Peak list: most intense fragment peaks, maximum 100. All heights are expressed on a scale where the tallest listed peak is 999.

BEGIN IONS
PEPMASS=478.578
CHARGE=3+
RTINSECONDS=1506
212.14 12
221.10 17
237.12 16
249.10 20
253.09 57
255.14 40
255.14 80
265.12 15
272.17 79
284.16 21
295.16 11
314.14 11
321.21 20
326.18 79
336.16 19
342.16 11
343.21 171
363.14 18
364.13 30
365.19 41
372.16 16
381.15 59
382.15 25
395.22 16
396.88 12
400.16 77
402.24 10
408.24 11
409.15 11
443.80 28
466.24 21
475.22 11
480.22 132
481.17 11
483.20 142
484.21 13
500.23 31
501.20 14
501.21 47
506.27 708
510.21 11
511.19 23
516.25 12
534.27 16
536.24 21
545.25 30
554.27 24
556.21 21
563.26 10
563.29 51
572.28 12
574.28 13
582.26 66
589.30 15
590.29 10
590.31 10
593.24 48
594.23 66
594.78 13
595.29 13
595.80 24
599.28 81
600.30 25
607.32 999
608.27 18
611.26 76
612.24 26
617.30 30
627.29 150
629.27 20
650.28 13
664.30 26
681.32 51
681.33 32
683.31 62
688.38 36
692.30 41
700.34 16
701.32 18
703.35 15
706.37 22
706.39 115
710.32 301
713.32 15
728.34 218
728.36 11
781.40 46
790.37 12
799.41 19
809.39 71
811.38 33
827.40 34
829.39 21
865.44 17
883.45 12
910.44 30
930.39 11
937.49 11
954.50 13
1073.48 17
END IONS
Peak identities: 237.12 = internal TY-CO, 253.09 = internal HD, 255.14 = y2-NH3+, 265.12 = internal TY, 272.17 = y2+, 295.16 = y5-H2O++, 326.18 = y3-NH3+, 336.16 = internal TYA, 343.21 = y3+, 365.19 = b3+, 381.15 = internal QHD, 395.22 = y7-H2O++, 400.16 = internal HDF, 480.22 = b4+, 501.21 = internal HDFT, 506.27 = y4+, 590.29 = y5-NH3+, 607.32 = y5+, 627.29 = b5+, 688.38 = y6-H2O+, 700.34 = a6+, 706.39 = y6+, 710.32 = b6-H2O+, 728.34 = b6+, 799.41 = a7+, 809.39 = b7-H2O+, 827.40 = b7+, 910.44 = b8-H2O+, 954.50 = y8+
Best match: VQHDFTVTYAPR
Chance of being right: 0.99
Also possible: none found
Modified residues: none
Elemental formula: C65H96N18O19
Calculated mass: 1432.7099 Da
Intensity explained: 67%
From protein: TonB-dependent outer membrane receptor ChvT (chvT, A0A0H3CCA6)
Taxon: Caulobacter vibrioides
Precursor neutral mass: 1432.712 Da
Order not fixed by the main ion series: V1-H3, P11-R12

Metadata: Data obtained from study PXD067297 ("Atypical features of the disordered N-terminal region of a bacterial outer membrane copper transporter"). The sample originates from Caulobacter vibrioides NA1000. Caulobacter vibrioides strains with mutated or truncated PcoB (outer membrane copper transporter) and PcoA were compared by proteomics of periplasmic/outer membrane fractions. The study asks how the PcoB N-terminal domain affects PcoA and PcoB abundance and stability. Sample conditions: strain: NA1000; medium: PYE. The digesting enzyme was trypsin. Instrument used: timsTOF Pro.